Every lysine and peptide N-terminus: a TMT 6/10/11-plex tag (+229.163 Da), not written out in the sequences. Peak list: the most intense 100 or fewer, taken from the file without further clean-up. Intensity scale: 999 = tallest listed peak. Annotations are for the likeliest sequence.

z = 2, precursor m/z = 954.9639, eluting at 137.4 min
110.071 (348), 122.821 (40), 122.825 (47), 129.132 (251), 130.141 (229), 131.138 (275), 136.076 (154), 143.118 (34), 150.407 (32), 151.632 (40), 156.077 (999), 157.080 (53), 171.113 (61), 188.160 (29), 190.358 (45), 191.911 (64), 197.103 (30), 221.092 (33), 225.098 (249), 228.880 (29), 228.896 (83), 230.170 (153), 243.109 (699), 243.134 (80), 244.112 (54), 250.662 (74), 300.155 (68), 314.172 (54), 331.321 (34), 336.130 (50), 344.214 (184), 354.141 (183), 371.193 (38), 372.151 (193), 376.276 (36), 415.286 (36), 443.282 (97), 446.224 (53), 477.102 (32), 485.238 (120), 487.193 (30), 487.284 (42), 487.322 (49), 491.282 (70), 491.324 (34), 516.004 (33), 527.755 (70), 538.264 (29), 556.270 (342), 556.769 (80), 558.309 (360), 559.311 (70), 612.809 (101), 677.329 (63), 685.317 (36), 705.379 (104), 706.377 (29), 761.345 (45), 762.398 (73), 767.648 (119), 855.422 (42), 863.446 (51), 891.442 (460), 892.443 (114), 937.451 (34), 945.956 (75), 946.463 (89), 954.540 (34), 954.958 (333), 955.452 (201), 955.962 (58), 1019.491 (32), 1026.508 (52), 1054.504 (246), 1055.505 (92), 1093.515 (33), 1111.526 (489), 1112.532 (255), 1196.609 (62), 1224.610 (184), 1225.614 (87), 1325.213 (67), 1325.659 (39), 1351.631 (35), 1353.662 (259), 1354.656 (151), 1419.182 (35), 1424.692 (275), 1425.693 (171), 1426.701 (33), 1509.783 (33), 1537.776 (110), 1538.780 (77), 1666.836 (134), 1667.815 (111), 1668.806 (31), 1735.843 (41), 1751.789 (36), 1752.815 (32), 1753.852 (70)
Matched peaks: 110.071 -> H immonium | 129.132 -> reporter ion | 130.141 -> reporter ion | 131.138 -> reporter ion | 136.076 -> Y immonium | 143.118 -> int(GL-CO) | 156.077 -> y1 | 157.080 -> y1+i | 171.113 -> int(GL) | 221.092 -> int(YG) | 225.098 -> y2-H2O | 230.170 -> whole tag | 243.109 -> y2 | 243.134 -> int(LE) | 244.112 -> y2+i | 300.155 -> int(GLE) | 314.172 -> int(LEA) | 344.214 -> b1 | 354.141 -> y3-H2O | 371.193 -> int(GLEA) | 372.151 -> y3 | 415.286 -> a2 | 443.282 -> b2 | 485.238 -> y4 | 538.264 -> y5-H2O | 556.270 -> y5 | 558.309 -> b3 | 559.311 -> b3+i | 685.317 -> y6 | 705.379 -> b4 | 706.377 -> b4+i | 762.398 -> b5 | 855.422 -> y8 | 863.446 -> a6 | 891.442 -> b6 | 892.443 -> b6+i | 945.956 -> parent-H2O²⁺ | 946.463 -> parent-H2O²⁺+i | 954.958 -> parent²⁺ | 955.452 -> parent²⁺+i | 955.962 -> parent²⁺+2i | 1026.508 -> a7 | 1054.504 -> b7 | 1055.505 -> b7+i | 1093.515 -> b8-H2O | 1111.526 -> b8 | 1112.532 -> b8+i | 1224.610 -> b9 | 1225.614 -> b9+i | 1325.659 -> a10 | 1351.631 -> y12 | 1353.662 -> b10 | 1354.656 -> b10+i | 1424.692 -> b11 | 1425.693 -> b11+i | 1426.701 -> b11+2i | 1509.783 -> a12 | 1537.776 -> b12 | 1538.780 -> b12+i | 1735.843 -> b14-H2O | 1753.852 -> b14
First choice: NVDFGEYGLEALESH - 99%
Mods: only the fixed ones
Molecular formula: C82[13C]4H126N19[15N]O29
Theoretical neutral mass: 1907.9104 Da
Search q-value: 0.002
Source protein: Large ribosomal subunit protein uL16 (rplP, A0A0D6U8P4)
Protein positions: 26-40
Measured neutral mass: 1907.913 Da
Residues whose order the peaks leave open: none

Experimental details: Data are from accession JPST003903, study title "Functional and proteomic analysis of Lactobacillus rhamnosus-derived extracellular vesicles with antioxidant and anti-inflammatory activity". Organism(s): Lacticaseibacillus rhamnosus. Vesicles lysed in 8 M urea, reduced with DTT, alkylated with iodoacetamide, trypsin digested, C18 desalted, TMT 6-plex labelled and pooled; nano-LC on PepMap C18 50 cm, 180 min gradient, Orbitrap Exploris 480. The sample: strain: BS-Pro-8 (KCTC 15876BP); material: bacterial vesicles (extracellular vesicles and cell-derived vesicles, pooled); method: TMT 6-plex, nano-LC C18, Orbitrap Exploris 480; tmt channels: extracellular vesicles and cell-derived vesicles. Protease: trypsin. Fragmented by HCD.